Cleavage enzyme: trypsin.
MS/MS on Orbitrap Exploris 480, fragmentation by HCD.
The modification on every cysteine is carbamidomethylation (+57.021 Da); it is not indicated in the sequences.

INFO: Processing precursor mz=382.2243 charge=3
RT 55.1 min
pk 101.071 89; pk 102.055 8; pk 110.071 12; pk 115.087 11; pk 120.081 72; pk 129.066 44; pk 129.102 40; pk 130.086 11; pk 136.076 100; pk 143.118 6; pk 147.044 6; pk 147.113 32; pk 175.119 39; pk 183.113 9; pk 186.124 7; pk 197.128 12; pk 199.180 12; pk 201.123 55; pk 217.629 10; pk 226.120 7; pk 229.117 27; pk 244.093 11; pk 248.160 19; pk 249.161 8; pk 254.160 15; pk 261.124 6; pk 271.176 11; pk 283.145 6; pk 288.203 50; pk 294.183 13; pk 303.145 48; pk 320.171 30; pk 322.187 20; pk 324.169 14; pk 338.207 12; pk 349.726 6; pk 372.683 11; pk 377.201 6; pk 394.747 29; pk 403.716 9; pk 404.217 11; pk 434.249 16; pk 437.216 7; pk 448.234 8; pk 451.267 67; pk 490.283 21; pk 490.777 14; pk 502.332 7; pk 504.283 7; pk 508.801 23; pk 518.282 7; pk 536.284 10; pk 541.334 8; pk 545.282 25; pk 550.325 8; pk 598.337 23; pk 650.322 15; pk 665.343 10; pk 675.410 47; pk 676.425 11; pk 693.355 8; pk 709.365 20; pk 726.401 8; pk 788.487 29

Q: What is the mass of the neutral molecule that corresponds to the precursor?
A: 1143.651 Da, which is the difference m/z − 1.00728 multiplied by 3.

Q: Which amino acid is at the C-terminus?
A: The residue is lysine (K).

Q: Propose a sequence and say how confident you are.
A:
1. GADLLGKLETK, probability 0.99

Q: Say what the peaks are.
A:
101.071,a2
675.410,y6
129.066,b2
129.102,y1-H2O
147.113,y1
788.487,y7
394.747,y7^2
508.801,y9^2
490.283,y4
248.160,y2
490.777,b10-H2O^2
338.207,y6^2
244.093,b3
130.086,y1-NH3
102.055,immonium E
377.201,y3

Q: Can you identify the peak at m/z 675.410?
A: Peak at m/z 675.410, assigned y6: the last 6 residues (GKLETK), charge 1+.